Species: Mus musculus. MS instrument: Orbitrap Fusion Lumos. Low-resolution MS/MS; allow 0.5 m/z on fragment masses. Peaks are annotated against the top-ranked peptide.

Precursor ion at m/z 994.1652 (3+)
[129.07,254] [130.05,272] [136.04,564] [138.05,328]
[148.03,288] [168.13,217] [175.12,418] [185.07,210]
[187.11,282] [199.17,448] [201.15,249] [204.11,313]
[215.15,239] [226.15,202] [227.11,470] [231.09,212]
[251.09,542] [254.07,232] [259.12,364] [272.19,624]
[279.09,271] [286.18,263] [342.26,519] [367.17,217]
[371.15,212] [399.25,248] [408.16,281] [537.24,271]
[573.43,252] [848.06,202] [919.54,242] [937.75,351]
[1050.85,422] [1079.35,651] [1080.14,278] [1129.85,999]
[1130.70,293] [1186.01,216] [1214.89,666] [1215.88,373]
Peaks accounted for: no assignments
Interpretation: unknown
Measured neutral mass: 2979.474 Da